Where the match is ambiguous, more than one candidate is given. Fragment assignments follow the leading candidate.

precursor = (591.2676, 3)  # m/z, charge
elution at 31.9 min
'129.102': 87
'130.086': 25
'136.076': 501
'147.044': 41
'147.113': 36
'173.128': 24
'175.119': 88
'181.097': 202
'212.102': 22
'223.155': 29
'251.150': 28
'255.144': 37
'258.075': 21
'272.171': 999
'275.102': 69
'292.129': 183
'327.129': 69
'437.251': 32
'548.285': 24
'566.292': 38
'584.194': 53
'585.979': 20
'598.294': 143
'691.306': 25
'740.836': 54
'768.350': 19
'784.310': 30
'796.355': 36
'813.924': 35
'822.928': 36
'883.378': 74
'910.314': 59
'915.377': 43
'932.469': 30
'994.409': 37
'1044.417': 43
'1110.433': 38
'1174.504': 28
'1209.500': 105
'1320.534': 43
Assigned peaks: [(136.076, "imm Y"), (175.119, "y1"), (212.102, "int. PN"), (223.155, "int. IH-28"), (251.150, "int. IH"), (255.144, "y2-17"), (272.171, "y2"), (275.102, "b2-17"), (292.129, "b2"), (327.129, "int. DPN"), (437.251, "int. VSIH"), (598.294, "y5"), (691.306, "y12^2+"), (740.836, "y13^2+"), (796.355, "y14-17^2+"), (915.377, "y8"), (1044.417, "y9"), (1174.504, "b10")]
Interpretation: YQVSIHESDDPNDPR [very high, 99%]
PTMs: none; Molecular formula: C74H110N22O29; Monoisotopic mass: 1770.7809 Da; Backbone bonds with an ion: 7 of 14; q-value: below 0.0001; Residues whose order the peaks leave open: Y1-Q2, S4-H6, S8-D10, P11-D13

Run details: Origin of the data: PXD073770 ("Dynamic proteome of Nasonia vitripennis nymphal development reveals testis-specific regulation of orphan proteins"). The sample was sourced from Nasonia vitripennis. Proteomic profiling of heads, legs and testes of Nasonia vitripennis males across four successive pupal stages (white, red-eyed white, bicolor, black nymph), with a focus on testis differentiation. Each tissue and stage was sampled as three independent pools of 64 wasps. Digestion was done with trypsin. Source instrument: Q Exactive HF.